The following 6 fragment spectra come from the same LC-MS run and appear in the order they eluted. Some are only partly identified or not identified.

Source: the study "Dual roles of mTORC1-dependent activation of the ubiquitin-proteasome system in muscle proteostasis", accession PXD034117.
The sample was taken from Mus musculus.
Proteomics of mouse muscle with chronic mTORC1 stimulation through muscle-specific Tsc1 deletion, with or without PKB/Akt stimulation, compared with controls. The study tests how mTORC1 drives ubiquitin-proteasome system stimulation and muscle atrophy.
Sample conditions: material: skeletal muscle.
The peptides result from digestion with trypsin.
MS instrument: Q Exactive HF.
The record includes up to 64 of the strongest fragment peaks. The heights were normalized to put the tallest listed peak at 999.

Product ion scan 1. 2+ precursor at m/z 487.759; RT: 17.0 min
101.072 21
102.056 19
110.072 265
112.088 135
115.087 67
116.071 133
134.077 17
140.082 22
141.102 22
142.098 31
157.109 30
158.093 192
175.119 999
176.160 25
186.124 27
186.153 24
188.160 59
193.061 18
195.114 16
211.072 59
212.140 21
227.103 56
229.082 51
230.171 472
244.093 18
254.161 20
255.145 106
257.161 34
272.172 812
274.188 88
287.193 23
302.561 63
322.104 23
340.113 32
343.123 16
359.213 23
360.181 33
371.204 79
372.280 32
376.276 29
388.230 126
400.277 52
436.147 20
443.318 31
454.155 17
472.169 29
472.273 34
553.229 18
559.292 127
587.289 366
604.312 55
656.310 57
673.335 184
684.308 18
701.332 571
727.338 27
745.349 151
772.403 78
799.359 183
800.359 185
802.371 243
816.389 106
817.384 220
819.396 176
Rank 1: unassigned
Observed mass: 973.503 Da

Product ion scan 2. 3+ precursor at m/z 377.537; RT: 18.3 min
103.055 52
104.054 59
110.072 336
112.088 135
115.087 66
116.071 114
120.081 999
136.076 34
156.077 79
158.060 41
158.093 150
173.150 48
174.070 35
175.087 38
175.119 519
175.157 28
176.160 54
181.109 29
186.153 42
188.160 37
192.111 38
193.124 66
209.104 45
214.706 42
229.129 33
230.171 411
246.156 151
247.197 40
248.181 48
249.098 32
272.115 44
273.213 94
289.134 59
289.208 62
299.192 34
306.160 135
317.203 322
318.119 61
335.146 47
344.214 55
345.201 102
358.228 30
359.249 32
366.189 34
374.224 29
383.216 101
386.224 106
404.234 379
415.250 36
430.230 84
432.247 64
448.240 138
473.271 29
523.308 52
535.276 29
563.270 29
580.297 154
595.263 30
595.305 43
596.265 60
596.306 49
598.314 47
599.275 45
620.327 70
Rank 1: no reliable match
Observed mass: 1129.589 Da

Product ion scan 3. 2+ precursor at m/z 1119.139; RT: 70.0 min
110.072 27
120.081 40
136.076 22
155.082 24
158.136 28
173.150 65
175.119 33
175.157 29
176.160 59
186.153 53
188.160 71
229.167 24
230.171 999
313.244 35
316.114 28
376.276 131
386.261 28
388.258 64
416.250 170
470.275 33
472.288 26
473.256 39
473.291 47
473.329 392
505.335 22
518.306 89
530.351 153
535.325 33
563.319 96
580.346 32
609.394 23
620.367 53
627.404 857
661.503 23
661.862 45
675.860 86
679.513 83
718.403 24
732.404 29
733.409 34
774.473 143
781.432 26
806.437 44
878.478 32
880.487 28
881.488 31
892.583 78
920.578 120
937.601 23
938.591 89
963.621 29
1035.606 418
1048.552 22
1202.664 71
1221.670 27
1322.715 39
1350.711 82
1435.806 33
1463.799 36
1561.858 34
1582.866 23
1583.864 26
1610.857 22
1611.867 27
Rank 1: (+229.16)-WFK(+229.16)NGEEIFPGPK(+229.16) picked at isotope +1
Probability correct: 90%
Other possibilities: none
Matched intensity: 61%
Observed mass: 2236.263 Da (M+1 peak)
Order not fixed by the main ion series: G5-I8
Labelled peaks:
y1: 376.276
y2: 473.329
y3: 530.351
y4: 627.404
y5: 774.473
y9: 1202.664
b1: 416.250
b2: 563.319
b3: 920.578
y4-H2O: 609.394
a1: 388.258
a2: 535.325
a3: 892.583
internal-PG: 155.082
internal-GEE: 316.114
internal-FK(+229.16): 505.335
F immonium: 120.081
whole tag: 230.171

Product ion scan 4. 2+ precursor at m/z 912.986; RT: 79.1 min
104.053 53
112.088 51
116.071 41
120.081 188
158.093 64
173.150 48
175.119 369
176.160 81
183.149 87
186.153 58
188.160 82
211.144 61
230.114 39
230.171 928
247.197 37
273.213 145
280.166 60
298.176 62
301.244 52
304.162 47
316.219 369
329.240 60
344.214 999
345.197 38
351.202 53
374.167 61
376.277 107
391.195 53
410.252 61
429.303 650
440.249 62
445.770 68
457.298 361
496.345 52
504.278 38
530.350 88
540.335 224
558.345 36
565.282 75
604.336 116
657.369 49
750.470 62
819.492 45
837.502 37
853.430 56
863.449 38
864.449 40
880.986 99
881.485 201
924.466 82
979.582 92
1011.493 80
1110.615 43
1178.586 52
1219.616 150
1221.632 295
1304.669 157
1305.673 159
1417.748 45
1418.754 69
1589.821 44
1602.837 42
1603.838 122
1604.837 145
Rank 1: (+229.16)-NIM(+15.99)PLSAAMFLSER
Probability correct: 99%
Other possibilities: none
Matched intensity: 77%
Species: Mus musculus
Observed mass: 1823.957 Da
Order not fixed by the main ion series: P4-L5, A8-F10
Labelled peaks:
y1: 175.119
y2: 304.162
y3: 391.195
y4: 504.278
y7: 853.430
y8: 924.466
y9: 1011.493
y11: 1221.632
b1: 344.214
b2: 457.298
b3: 604.336
y1-NH3: 158.093
y3-NH3: 374.167
b3-CH4SO: 540.335
b5-CH4SO: 750.470
b6-CH4SO: 837.502
b8-CH4SO: 979.582
b9-CH4SO: 1110.615
b10-NH3: 1304.669
b11-NH3: 1417.748
a1: 316.219
a2: 429.303
precursor-CH4SO++: 880.986
internal-PL-CO: 183.149
internal-PL: 211.144
internal-SAA: 230.114
internal-PLS-H2O: 280.166
internal-PLS: 298.176
internal-PLSAA: 440.249
M immonium: 104.053
R-NH3 immonium: 112.088
F immonium: 120.081
whole tag: 230.171
precursor-CH4SO++ M+1: 881.485
b10-NH3 M+1: 1305.673
b11-NH3 M+1: 1418.754

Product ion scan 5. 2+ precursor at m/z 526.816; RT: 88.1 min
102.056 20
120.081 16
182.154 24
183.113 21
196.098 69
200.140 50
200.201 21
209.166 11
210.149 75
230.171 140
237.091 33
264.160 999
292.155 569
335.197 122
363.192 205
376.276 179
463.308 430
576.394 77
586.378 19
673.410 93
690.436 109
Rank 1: unidentified
Observed mass: 1051.617 Da

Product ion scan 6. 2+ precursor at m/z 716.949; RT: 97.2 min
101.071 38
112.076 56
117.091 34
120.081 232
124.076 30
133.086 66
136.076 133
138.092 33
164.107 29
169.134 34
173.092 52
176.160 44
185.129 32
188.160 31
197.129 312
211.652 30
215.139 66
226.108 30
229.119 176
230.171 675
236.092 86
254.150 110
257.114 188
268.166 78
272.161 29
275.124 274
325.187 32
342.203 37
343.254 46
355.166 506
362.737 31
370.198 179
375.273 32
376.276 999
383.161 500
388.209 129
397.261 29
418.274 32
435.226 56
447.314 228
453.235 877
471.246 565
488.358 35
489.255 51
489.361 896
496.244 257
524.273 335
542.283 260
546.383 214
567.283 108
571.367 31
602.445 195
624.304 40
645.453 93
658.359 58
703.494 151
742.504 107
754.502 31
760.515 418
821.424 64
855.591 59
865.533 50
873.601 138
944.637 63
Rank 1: none found
Observed mass: 1431.883 Da